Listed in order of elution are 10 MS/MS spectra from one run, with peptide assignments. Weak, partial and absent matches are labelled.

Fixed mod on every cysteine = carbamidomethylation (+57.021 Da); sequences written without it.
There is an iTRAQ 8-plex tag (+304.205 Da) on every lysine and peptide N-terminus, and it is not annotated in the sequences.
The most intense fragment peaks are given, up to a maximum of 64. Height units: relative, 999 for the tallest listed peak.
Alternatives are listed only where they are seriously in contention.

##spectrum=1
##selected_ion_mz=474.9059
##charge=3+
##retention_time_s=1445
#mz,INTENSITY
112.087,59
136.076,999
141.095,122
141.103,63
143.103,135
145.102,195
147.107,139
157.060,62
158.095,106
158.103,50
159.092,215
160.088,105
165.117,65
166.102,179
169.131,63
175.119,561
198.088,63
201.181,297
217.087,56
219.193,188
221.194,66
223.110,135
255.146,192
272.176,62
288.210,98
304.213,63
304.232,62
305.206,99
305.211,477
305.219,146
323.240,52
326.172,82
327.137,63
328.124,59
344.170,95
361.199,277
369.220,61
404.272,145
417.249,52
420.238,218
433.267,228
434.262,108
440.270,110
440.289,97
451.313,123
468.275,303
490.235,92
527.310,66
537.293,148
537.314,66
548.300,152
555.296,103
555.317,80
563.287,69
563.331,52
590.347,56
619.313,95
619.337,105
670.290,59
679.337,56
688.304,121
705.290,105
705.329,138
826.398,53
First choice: YSYNTEWR
ID confidence: 0.99
Next best: n/a
Modified residues: only the fixed ones
Monoisotopic mass: 1421.6882 Da
Error: +5.4 ppm
Share of listed intensity explained: 44%
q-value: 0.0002
Order not shown by the fragments: N4-T5
Assigned peaks: 175.119 y1+; 361.199 y2+; 490.235 y3+; 705.329 y5+; 468.275 b1+; 555.317 b2+; 158.095 y1-NH3+; 344.170 y2-NH3+; 688.304 y5-NH3+; 537.293 b2-H2O+; 440.289 a1+; 527.310 a2+; 112.087 immonium R-NH3; 136.076 immonium Y; 159.092 immonium W; 305.211 cleaved tag

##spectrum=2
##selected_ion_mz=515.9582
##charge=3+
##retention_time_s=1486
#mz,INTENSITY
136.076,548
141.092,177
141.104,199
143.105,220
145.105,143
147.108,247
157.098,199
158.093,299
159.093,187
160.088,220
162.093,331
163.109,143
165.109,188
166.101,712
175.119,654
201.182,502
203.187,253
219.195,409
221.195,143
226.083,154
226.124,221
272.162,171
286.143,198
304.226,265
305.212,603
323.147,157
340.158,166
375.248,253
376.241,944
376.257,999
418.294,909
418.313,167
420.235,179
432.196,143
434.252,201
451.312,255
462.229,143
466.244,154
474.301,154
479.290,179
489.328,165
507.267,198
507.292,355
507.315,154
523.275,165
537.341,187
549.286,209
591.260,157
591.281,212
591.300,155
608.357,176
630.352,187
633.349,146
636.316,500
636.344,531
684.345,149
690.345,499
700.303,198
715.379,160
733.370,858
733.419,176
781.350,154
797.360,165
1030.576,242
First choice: LPQNVVEESAR
ID confidence: 0.90
Next best: n/a
Modified residues: only the fixed ones
Monoisotopic mass: 1544.8465 Da
Error: +4.0 ppm
Share of listed intensity explained: 18%
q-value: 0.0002
Order not shown by the fragments: P2-V5, E8-A10
Assigned peaks: 175.119 y1+; 462.229 y4+; 591.281 y5+; 690.345 y6+; 418.294 b1+; 158.093 y1-NH3+; 305.212 cleaved tag

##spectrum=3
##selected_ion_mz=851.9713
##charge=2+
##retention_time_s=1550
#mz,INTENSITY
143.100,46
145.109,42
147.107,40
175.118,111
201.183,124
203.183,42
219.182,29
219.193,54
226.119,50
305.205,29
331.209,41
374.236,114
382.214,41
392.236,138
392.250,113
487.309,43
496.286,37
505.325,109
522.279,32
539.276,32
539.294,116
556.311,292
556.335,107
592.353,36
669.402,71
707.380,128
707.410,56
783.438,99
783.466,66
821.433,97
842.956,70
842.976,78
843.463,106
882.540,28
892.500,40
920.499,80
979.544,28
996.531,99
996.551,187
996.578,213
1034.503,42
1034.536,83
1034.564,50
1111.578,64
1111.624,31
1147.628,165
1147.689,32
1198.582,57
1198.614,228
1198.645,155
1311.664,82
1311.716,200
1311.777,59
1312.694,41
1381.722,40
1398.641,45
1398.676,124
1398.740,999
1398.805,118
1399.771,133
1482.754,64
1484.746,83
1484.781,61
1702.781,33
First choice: SLSDNVNLPQGVR
ID confidence: 0.99
Next best: n/a
Modified residues: only the fixed ones
Monoisotopic mass: 1701.9317 Da
Error: -2.1 ppm
Share of listed intensity explained: 40%
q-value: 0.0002
Order not shown by the fragments: P9-Q10, G11-V12
Assigned peaks: 175.118 y1+; 331.209 y3+; 556.311 y5+; 669.402 y6+; 783.438 y7+; 996.551 y9+; 1111.578 y10+; 1198.614 y11+; 1311.716 y12+; 392.250 b1+; 505.325 b2+; 592.353 b3+; 707.380 b4+; 821.433 b5+; 920.499 b6+; 1034.536 b7+; 1147.628 b8+; 539.294 y5-NH3+; 979.544 y9-NH3+; 487.309 b2-H2O+; 892.500 a6+; 842.976 parent-H2O++; 843.463 parent-NH3++

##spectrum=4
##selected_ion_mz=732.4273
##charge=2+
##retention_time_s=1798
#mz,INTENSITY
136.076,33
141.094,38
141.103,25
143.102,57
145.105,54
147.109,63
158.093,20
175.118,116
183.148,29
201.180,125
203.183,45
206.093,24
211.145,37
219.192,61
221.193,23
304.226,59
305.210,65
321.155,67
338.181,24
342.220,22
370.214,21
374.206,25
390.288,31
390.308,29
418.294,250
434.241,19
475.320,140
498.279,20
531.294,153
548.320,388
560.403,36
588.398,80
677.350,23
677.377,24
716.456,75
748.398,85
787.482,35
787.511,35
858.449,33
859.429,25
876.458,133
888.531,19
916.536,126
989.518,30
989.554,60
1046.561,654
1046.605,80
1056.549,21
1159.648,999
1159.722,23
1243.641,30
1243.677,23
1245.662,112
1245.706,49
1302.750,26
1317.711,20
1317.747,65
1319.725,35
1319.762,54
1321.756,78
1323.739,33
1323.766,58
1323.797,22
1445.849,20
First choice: LGIQAEPLYR
ID confidence: 0.99
Next best: n/a
Modified residues: only the fixed ones
Monoisotopic mass: 1462.8451 Da
Error: -3.4 ppm
Share of listed intensity explained: 52%
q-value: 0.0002
Order not shown by the fragments: P7-L8
Assigned peaks: 175.118 y1+; 338.181 y2+; 548.320 y4+; 677.350 y5+; 748.398 y6+; 876.458 y7+; 989.554 y8+; 1046.561 y9+; 418.294 b1+; 475.320 b2+; 588.398 b3+; 716.456 b4+; 787.511 b5+; 916.536 b6+; 158.093 y1-NH3+; 321.155 y2-NH3+; 434.241 y3-NH3+; 531.294 y4-NH3+; 858.449 y7-H2O+; 859.429 y7-NH3+; 390.308 a1+; 560.403 a3+; 183.148 PL-CO internal; 211.145 PL internal; 374.206 PLY internal; 136.076 immonium Y; 305.210 cleaved tag

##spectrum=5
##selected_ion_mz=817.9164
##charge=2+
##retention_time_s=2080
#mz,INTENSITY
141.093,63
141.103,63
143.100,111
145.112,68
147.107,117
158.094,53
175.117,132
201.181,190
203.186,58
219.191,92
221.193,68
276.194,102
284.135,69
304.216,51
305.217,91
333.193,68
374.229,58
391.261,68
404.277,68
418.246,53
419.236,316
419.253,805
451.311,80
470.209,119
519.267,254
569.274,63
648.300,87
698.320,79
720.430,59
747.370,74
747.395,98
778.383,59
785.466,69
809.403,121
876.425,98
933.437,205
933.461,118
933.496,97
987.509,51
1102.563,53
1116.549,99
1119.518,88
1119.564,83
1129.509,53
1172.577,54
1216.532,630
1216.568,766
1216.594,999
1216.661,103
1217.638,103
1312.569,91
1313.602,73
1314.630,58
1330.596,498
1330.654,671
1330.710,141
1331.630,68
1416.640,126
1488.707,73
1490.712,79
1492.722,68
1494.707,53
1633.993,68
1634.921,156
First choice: NPWGEVEWTGR
ID confidence: 0.99
Next best: n/a
Modified residues: only the fixed ones
Monoisotopic mass: 1633.8156 Da
Error: +1.6 ppm
Share of listed intensity explained: 30%
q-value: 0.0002
Order not shown by the fragments: T9-G10
Assigned peaks: 175.117 y1+; 333.193 y3+; 519.267 y4+; 648.300 y5+; 747.370 y6+; 876.425 y7+; 933.437 y8+; 1119.518 y9+; 1216.568 y10+; 419.253 b1+; 987.509 b6+; 1116.549 b7+; 158.094 y1-NH3+; 391.261 a1+; 809.403 parent-NH3++

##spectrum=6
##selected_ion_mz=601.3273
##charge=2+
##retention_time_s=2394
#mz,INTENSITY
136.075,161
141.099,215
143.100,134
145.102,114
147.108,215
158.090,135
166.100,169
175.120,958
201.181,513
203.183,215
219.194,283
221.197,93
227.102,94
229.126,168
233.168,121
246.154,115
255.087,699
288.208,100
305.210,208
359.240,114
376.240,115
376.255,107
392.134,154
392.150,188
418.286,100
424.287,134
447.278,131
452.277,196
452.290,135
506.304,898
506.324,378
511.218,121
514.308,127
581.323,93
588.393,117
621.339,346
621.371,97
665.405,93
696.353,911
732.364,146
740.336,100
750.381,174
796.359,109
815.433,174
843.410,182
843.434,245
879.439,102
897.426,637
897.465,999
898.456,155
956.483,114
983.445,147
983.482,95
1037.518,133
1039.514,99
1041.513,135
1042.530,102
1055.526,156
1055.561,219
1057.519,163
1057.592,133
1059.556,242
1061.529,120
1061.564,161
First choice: FEDFLAR
ID confidence: 0.99
Next best: n/a
Modified residues: only the fixed ones
Monoisotopic mass: 1200.6446 Da
Error: -3.8 ppm
Share of listed intensity explained: 32%
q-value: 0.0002
Order not shown by the fragments: none
Assigned peaks: 175.120 y1+; 246.154 y2+; 359.240 y3+; 506.304 y4+; 621.339 y5+; 750.381 y6+; 452.277 b1+; 581.323 b2+; 696.353 b3+; 843.410 b4+; 158.090 y1-NH3+; 229.126 y2-NH3+; 732.364 y6-H2O+; 424.287 a1+

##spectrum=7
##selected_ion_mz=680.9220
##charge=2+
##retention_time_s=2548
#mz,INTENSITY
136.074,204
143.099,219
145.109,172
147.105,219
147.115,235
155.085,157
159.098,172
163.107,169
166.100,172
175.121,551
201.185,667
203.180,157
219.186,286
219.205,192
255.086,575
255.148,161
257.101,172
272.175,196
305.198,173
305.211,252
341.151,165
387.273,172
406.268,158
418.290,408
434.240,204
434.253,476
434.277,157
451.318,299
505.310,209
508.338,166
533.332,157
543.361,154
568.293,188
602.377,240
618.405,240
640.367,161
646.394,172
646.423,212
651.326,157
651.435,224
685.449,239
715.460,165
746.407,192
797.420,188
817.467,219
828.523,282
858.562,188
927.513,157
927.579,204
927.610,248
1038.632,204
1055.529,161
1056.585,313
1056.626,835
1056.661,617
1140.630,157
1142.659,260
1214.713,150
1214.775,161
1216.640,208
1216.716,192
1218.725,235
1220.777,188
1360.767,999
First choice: EVLLVALGSR
ID confidence: 0.98
Next best: n/a
Modified residues: only the fixed ones
Monoisotopic mass: 1359.8393 Da
Error: -7.2 ppm
Share of listed intensity explained: 18%
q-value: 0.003
Order not shown by the fragments: A6-S9
Assigned peaks: 175.121 y1+; 602.377 y6+; 715.460 y7+; 828.523 y8+; 927.610 y9+; 434.253 b1+; 533.332 b2+; 646.423 b3+; 858.562 b5+; 406.268 a1+; 618.405 a3+

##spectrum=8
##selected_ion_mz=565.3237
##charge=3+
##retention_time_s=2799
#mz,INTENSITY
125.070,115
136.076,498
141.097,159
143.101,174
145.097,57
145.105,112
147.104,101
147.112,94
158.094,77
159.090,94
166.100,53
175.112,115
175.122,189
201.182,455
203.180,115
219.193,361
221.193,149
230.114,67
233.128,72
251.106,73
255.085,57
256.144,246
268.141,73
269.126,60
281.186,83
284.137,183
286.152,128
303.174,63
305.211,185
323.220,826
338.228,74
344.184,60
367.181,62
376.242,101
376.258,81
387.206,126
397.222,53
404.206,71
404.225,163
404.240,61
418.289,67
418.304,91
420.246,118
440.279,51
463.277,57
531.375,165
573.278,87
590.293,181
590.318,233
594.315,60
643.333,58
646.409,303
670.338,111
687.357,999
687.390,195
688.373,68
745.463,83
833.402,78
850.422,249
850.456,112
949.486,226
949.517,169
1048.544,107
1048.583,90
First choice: LLPMTVVTMASAR
ID confidence: 0.65
Next best: n/a
Assigned peaks: 175.122 y1+; 404.225 y4+; 268.141 y5++; 418.304 b1+; 531.375 b2+; 158.094 y1-NH3+; 387.206 y4-NH3+; 1048.544 y10-H2O+

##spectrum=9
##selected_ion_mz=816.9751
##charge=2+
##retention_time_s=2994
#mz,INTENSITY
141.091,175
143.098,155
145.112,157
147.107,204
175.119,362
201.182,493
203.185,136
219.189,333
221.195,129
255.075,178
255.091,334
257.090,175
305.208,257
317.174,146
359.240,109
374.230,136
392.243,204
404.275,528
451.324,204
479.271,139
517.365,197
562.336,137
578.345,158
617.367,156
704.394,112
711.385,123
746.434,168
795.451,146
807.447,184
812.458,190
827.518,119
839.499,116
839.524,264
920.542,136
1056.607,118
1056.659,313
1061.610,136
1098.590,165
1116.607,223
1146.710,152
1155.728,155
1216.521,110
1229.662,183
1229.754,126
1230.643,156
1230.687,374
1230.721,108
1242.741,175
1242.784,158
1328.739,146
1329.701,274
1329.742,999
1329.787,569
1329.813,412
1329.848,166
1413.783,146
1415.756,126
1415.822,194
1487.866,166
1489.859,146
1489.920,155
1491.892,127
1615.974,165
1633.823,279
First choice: VLQLEEELSLR
ID confidence: 0.90
Next best: n/a
Modified residues: only the fixed ones
Monoisotopic mass: 1631.9401 Da
Error: -2.7 ppm
Share of listed intensity explained: 15%
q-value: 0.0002
Order not shown by the fragments: Q3-E6, E7-L10
Assigned peaks: 175.119 y1+; 617.367 y5+; 1116.607 y9+; 1229.662 y10+; 404.275 b1+; 517.365 b2+; 1098.590 y9-H2O+; 1328.739 b9-NH3+

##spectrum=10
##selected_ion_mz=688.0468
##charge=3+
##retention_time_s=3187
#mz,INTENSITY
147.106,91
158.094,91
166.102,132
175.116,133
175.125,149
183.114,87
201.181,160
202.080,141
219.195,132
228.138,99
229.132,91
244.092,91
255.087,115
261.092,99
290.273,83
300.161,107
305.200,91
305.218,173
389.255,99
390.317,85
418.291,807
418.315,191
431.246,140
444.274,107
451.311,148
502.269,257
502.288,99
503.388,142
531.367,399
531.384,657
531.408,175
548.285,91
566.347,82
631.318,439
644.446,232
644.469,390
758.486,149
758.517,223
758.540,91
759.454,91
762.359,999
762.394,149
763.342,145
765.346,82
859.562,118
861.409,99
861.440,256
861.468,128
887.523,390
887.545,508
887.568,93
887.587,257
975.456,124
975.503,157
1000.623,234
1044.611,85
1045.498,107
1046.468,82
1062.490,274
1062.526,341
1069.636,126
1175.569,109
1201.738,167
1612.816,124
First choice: LIINELSNVMEANAAR
ID confidence: 0.99
Next best: n/a
Modified residues: only the fixed ones
Monoisotopic mass: 2061.1195 Da
Error: -0.5 ppm
Share of listed intensity explained: 50%
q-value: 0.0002
Order not shown by the fragments: A12-A15
Assigned peaks: 175.116 y1+; 502.269 y5+; 631.318 y6+; 762.359 y7+; 861.440 y8+; 975.456 y9+; 1062.490 y10+; 1175.569 y11+; 418.291 b1+; 531.384 b2+; 644.469 b3+; 758.517 b4+; 887.545 b5+; 1000.623 b6+; 158.094 y1-NH3+; 229.132 y2-NH3+; 300.161 y3-NH3+; 1069.636 b7-H2O+; 503.388 a2+; 202.080 SN internal; 244.092 NE internal

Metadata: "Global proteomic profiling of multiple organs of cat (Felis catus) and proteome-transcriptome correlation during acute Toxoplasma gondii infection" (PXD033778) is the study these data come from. Source species: Felis catus. Sample details: time: 7 days post-infection. Digest: trypsin. Acquisition was done on TripleTOF 5600.